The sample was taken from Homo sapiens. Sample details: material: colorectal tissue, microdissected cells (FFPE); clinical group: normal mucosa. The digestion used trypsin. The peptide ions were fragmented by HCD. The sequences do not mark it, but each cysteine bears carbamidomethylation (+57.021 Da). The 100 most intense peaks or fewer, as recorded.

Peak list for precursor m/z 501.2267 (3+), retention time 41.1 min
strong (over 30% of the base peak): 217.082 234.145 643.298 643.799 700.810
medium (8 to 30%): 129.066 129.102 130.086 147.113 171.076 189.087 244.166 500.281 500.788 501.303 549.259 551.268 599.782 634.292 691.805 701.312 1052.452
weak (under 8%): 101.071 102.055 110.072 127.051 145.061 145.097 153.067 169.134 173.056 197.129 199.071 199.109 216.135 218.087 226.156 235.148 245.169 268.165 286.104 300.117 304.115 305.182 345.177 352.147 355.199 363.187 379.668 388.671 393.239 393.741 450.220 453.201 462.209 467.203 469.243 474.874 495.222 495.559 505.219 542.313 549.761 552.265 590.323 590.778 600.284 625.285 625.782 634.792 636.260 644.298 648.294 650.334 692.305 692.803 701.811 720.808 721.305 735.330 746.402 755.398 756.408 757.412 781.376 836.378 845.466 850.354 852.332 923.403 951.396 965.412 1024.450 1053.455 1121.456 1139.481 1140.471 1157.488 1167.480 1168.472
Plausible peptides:
- TDSTCRMVTSESK (prob. 0.99)
Modified residues: only the fixed ones
Molecular formula: C57H100N18O25S2
Theoretical neutral mass: 1500.6548 Da
Precursor error: +2.3 ppm
Share of listed intensity explained: 70%
Taxon: Homo sapiens
Precursor neutral mass: 1500.658 Da
Stretches of unproven order: none
Fragment annotation:
147.113 → y1 +K
234.145 → y2 +S
363.187 → y3 +E
450.220 → y4 +S
551.268 → y5 +T
650.334 → y6 +V
781.376 → y7 +M
469.243 → y8^2+ +R
549.259 → y9^2+ +C
599.782 → y10^2+ +T
643.298 → y11^2+ +S
700.810 → y12^2+ +D
217.082 → b2 +TD
304.115 → b3 +S
852.332 → b7
951.396 → b8 +V
1052.452 → b9 +T
1139.481 → b10 +S
129.102 → y1-H2O
130.086 → y1-NH3
216.135 → y2-H2O
345.177 → y3-H2O
590.778 → y10-H2O^2+
634.292 → y11-H2O^2+
691.805 → y12-H2O^2+
199.071 → b2-H2O
286.104 → b3-H2O
352.147 → b6-H2O^2+
467.203 → b8-H2O^2+
189.087 → a2
923.403 → a8
1024.450 → a9
495.222 → precursor-H2O^3+
505.219 → internal-STCR
102.055 → immonium E
218.087 → b2 M+1
235.148 → y2 M+1
495.559 → precursor-H2O^3+ M+1
549.761 → y9^2+ M+1
600.284 → y10^2+ M+1
634.792 → y11-H2O^2+ M+1
643.799 → y11^2+ M+1
644.298 → y11^2+ M+2
692.305 → y12-H2O^2+ M+1
692.803 → y12-H2O^2+ M+2
701.312 → y12^2+ M+1
701.811 → y12^2+ M+2
1053.455 → b9 M+1